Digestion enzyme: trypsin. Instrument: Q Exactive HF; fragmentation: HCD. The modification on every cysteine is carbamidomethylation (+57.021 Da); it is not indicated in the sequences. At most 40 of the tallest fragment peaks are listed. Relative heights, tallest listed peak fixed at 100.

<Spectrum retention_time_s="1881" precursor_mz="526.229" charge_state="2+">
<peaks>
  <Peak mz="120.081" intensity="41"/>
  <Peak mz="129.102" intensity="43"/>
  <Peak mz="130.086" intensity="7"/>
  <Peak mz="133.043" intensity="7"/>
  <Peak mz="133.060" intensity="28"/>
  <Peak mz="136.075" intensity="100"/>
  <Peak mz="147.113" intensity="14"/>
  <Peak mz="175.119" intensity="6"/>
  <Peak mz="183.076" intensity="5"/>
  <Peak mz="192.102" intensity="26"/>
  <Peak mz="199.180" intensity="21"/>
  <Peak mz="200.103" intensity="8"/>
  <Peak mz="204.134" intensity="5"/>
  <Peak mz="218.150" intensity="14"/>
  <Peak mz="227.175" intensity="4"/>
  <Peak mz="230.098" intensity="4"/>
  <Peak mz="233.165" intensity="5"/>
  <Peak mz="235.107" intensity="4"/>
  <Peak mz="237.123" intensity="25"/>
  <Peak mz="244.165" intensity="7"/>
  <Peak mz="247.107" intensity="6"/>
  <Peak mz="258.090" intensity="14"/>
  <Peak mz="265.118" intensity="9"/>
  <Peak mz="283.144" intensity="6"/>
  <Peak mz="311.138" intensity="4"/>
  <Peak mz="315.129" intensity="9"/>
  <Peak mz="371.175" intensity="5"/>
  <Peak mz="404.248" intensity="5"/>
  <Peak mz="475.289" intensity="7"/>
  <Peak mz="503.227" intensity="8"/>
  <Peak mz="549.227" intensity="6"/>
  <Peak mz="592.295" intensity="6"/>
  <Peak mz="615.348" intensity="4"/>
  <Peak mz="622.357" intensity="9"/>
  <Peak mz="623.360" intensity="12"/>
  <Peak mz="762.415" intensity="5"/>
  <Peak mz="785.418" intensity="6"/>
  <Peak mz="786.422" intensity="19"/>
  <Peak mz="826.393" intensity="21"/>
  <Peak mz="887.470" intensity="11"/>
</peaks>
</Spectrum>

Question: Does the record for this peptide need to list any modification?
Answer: Modifications to report: none.

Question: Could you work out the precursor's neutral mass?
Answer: Applying (m/z − 1.00728) × 2 yields 1050.443 Da.

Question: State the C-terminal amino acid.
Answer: Asparagine, written N.

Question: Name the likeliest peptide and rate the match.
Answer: AQDFSPCLN
Assignment confidence: highly likely, 95%
Other candidates: nothing close

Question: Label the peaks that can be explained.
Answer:
120.081: F immonium
133.043: C(cam) immonium
133.060: y1
183.076: b2-NH3
200.103: b2
315.129: b3
503.227: y4
549.227: b5

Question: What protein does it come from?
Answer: Fc gamma binding protein (FCGBP, A0A8D1ZJ65), residues 2551 to 2559; number of other genes with the same peptide: 1.

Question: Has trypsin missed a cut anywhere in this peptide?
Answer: No missed sites.